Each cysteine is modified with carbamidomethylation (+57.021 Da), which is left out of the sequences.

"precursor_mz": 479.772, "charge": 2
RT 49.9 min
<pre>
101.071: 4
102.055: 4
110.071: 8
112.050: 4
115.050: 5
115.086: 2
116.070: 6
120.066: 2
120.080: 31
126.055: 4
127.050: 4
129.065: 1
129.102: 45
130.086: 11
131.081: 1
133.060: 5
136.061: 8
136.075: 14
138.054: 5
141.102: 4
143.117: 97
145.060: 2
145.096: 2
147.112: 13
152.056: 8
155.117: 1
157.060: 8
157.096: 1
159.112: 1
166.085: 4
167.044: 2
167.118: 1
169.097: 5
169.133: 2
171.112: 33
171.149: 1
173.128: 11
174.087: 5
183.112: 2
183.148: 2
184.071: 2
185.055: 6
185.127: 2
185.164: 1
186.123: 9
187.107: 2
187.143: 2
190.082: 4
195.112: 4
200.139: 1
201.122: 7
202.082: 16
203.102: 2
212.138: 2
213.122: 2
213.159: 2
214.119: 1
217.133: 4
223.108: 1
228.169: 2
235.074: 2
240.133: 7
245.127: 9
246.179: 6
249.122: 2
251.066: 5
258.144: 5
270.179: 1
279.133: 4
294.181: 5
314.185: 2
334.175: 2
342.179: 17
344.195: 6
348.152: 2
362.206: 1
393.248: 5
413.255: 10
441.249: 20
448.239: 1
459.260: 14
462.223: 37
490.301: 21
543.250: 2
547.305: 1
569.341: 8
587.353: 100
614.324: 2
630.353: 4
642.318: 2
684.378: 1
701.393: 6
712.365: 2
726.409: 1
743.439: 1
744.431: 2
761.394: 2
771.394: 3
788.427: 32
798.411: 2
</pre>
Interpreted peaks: 147.112: y1, 246.179: y2, 393.248: y3, 490.301: y4, 587.353: y5, 294.181: y5++, 701.393: y6, 788.427: y7, 171.112: b2, 258.144: b3, 129.102: y1-H2O, 130.086: y1-NH3, 228.169: y2-H2O, 771.394: y7-NH3, 240.133: b3-H2O, 143.117: a2, 159.112: internal-VS-CO, 167.118: internal-PP-CO, 169.097: internal-VS-H2O, 174.087: internal-SN-CO, 184.071: internal-SN-H2O, 187.107: internal-VS, 195.112: internal-PP, 202.082: internal-SN, 217.133: internal-PF-CO, 245.127: internal-PF, 342.179: internal-PPF, 344.195: internal-PFV, 441.249: internal-PPFV, 120.080: imm. F
Suggested sequence: AVSNPPFVK
Posterior probability: 99%
Mods: none | Monoisotopic mass: 957.5284 Da | Intensity explained: 64% | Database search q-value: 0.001 | Source protein: 1-(5-phosphoribosyl)-5-[(5-phosphoribosylamino)methylideneamino] imidazole-4-carboxamide isomerase (hisA, O35006) | Protein's organism: Bacillus subtilis | Residues the ladder does not order: A1-V2

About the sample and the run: The sample material stems from Bacillus subtilis subsp. subtilis str. 168. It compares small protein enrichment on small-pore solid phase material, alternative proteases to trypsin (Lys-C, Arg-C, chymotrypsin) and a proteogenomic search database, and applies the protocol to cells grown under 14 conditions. Conditions of this sample: strain: 168 trp+; material: cells (intracellular proteins); extract: Lys-C digest; method: Q Exactive, HCD. Proteolytic enzyme: trypsin. The peptide ions were fragmented by HCD.